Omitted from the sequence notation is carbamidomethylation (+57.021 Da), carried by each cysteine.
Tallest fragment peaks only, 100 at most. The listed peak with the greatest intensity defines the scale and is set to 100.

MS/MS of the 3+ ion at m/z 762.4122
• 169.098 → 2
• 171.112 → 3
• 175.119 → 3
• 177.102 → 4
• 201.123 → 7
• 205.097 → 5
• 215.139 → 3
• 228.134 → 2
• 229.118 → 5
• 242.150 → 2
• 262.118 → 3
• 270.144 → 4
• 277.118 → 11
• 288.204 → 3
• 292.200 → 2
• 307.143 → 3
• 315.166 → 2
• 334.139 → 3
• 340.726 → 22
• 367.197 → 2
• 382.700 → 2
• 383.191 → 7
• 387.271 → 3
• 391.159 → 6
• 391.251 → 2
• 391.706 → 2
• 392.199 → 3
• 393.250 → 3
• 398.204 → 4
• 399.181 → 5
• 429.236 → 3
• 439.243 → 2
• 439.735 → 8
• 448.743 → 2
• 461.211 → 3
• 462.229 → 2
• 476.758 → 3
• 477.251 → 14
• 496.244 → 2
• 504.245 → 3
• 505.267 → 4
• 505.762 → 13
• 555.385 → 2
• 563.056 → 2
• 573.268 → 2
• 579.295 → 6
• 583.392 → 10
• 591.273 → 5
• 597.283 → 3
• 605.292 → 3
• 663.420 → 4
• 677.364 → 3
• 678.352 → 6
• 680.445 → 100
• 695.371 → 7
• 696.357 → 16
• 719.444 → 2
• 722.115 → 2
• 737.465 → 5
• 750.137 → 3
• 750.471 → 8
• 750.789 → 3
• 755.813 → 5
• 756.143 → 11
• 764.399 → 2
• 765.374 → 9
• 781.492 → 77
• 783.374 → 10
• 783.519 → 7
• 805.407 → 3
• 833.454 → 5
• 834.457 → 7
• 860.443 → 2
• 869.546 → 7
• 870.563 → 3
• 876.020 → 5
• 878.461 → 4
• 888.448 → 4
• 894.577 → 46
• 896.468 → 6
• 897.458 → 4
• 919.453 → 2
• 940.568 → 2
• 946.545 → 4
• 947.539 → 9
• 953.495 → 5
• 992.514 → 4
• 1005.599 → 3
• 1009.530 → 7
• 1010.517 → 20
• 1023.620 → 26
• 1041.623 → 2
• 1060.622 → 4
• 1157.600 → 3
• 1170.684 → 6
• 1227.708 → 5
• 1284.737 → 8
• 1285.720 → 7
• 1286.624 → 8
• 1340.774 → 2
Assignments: internal LG (171.11), y1 (175.12), internal GF-CO (177.10), internal TV (201.12), internal GF (205.10), internal IT (215.14), internal VQ (228.13), internal GGF (262.12), internal FE (277.12), y2 (288.20), y5++ (292.20), internal SVQ (315.17), internal GFE (334.14), y6++ (340.73), y3 (387.27), internal GGFE (391.16), y7++ (391.25), internal PPVV (393.25), y5 (583.39), y6-NH3 (663.42), y6 (680.45), y7 (781.49), b7-H2O (783.37), y8 (894.58), y9-H2O (1005.60), y9 (1023.62), y10 (1170.68), y11 (1227.71), y12 (1284.74)
Putative IDs:
1. (+42.01)-M(+15.99)SVQPTVSLGGFEITPPVVLR, probability 99%
Modified residues: acetylation on the N-terminus and oxidation on M1; Formula: C103H169N25O31S; Monoisotopic mass: 2284.2137 Da; Mass error: +0.5 ppm; Share of listed intensity explained: 52%

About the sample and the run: The sample originates from Homo sapiens. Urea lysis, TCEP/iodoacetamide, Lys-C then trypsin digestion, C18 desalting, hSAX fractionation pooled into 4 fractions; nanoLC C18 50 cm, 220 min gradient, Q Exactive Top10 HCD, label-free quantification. The proteins had been digested by trypsin. Precursor fragmentation: HCD.